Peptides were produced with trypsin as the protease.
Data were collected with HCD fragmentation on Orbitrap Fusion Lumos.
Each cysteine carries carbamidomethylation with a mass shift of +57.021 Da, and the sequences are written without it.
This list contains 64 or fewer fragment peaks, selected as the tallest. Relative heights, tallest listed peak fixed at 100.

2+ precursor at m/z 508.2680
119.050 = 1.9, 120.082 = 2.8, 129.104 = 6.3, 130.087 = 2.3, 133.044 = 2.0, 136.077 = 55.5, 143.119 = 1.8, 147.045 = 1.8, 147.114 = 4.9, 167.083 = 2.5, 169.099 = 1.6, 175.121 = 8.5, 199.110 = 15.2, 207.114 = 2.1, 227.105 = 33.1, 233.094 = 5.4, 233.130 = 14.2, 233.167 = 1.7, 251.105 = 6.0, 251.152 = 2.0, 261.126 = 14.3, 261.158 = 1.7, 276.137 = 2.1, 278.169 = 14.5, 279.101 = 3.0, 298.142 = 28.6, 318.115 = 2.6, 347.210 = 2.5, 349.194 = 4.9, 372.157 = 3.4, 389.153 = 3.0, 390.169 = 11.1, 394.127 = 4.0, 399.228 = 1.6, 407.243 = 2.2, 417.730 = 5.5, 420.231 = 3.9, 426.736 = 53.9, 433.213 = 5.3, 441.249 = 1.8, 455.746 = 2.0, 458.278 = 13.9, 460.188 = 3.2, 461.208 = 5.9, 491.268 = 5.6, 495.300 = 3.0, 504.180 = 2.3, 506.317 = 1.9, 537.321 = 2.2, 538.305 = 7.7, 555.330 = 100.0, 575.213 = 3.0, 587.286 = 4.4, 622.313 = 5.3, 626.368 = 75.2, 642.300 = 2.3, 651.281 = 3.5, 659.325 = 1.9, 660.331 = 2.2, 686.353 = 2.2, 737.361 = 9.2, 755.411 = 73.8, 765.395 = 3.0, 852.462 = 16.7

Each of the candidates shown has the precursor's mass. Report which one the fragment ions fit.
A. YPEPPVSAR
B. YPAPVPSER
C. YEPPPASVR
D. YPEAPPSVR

D, sequence YPEAPPSVR. Matched b and y fragment ions: 7 for A, 5 for B, 5 for C and 11 for D.

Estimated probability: 99%
Annotated peaks: imm. Y 136.077; internal AP 169.099; y1 175.121; internal PE-CO 199.110; internal PE 227.105; a2 233.130; b2 261.126; y5 2+ 278.169; internal PEA 298.142; b3-H2O 372.157; b3 390.169; y8-H2O 2+ 417.730; y8 2+ 426.736; a4 433.213; y4-NH3 441.249; y4 458.278; b4 461.208; y5-H2O 537.321; y5-NH3 538.305; y5 555.330; y6 626.368; y7 755.411; y8 852.462
Probable co-eluting peptide: YDDMAAAMK/2 at m/z 508.22, with y1 147.114; b2 279.101; y3 349.194; b3 394.127; y4 420.231; y5 491.268; y6 622.313